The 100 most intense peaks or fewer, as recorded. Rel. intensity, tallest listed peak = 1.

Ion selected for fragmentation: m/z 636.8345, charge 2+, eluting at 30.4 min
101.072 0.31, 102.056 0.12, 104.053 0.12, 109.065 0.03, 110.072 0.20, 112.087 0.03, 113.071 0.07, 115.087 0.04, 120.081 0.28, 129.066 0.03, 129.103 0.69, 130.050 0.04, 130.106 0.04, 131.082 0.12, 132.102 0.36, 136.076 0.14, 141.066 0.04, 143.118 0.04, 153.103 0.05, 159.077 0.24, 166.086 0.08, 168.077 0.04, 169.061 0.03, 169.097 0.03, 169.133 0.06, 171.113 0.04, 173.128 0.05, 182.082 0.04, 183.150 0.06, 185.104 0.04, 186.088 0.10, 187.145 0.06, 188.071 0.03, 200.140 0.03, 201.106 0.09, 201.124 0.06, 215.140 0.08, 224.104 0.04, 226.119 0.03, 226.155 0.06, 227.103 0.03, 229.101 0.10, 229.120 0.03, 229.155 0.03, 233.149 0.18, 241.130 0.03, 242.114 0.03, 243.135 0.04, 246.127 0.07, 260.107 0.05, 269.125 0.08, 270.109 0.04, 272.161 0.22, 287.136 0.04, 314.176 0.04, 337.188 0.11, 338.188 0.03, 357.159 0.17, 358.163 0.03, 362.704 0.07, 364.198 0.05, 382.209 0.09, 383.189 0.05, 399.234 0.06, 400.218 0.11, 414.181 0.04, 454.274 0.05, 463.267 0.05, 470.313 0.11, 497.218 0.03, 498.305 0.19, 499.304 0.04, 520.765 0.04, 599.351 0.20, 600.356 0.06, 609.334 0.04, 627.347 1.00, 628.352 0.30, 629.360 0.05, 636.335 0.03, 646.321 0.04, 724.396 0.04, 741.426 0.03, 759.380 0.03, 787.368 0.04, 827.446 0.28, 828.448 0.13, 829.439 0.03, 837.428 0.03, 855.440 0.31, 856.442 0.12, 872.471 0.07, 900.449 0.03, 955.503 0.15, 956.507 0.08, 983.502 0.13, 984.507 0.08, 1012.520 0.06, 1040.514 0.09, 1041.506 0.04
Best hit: [Formyl]-RLTVEPMQGTL
Assignment confidence: high, 90%
Precursor mass error: +0.1 ppm
Matched intensity: 57%
Organism: Nitrospira moscoviensis
Precursor neutral mass: 1271.654 Da
Assigned peaks:
ion	m/z
imm(Q)	101.072
imm(E)	102.056
imm(M)	104.053
imm(R-NH3)	112.087
y1	132.102
b1	185.104
y2-H2O	215.140
y2	233.149
internal QGT-H2O	269.125
y3-H2O	272.161
internal QGT	287.136
b5++	314.176
internal PMQ	357.159
internal PMQ isotope	358.163
b6++	362.704
b3-NH3	382.209
b3	399.234
y4-H2O	400.218
internal PMQG	414.181
b4	498.305
b4 isotope	499.304
b9++	520.765
a5	599.351
a5 isotope	600.356
b5-H2O	609.334
b5	627.347
b5 isotope	628.352
b5 2nd isotope	629.360
y6	646.321
b6	724.396
a7	827.446
a7 isotope	828.448
b7-H2O	837.428
b7	855.440
b7 isotope	856.442
a8	955.503
a8 isotope	956.507
b8	983.502
b8 isotope	984.507
a9	1012.520
b9	1040.514

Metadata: Organism(s): Nitrospira moscoviensis. Recorded for this sample: strain: M-1; genome: NZ_CP011801.1; material: cells; medium: NOB mineral salts medium with nitrite; setting: membrane bioreactor, steady state; extract: membrane protein fraction (DDM solubilised). The peptides come from proteins digested with chymotrypsin. The mass spectrometer was Q Exactive.